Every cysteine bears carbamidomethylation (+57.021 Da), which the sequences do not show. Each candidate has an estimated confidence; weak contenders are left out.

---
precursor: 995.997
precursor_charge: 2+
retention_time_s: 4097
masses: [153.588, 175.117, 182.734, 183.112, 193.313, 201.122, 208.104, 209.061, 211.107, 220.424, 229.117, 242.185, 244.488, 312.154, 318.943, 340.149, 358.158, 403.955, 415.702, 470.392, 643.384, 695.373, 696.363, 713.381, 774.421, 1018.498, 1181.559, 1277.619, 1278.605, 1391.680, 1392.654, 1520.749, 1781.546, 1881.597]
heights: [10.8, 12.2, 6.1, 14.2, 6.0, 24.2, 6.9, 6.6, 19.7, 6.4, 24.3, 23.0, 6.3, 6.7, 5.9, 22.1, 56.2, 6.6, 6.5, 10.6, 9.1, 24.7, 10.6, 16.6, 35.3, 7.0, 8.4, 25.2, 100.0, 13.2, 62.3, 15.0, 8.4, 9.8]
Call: EVELKNPYEN[Deamidated]MGAQLVR
Conf.: secure
Close rivals: nothing close
Modified residues: deamidation on N10; Formula: C86H139N23O29S; Calculated monoisotopic mass: 1989.9830 Da; Matched intensity: 75%; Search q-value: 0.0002; From protein: Chaperonin GroEL (groEL, A0A0K2G9S5); Location: 58-74; Taxon: Nitrospira moscoviensis; Measured neutral mass: 1989.979 Da; Order taken from the database: E1-V2, E9-N10, G12-V16
Explained peaks: 1278.605 = y11; 1392.654 = y12; 358.158 = b3; 774.421 = y7; 695.373 = b6-H2O; 229.117 = b2; 201.122 = a2; 242.185 = int. LK; 340.149 = b3-H2O; 211.107 = b2-H2O; 713.381 = b6; 1520.749 = y13; 175.117 = y1; 696.363 = b6-NH3; 643.384 = y6; 1181.559 = y10; 1018.498 = y9

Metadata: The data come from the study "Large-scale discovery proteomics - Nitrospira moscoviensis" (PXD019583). Sample from Nitrospira moscoviensis. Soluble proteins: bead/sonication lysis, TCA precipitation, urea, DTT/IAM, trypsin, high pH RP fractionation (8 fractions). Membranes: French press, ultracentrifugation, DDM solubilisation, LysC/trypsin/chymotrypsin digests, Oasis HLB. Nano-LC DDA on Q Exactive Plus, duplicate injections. The sample: run type: fraction series; strain: M-1; genome: NZ_CP011801.1; material: cells; medium: NOB mineral salts medium with nitrite; setting: membrane bioreactor, steady state; extract: soluble protein fraction, high pH reversed-phase fractionated; fraction: high pH fraction 4. The peptides come from proteins digested with trypsin.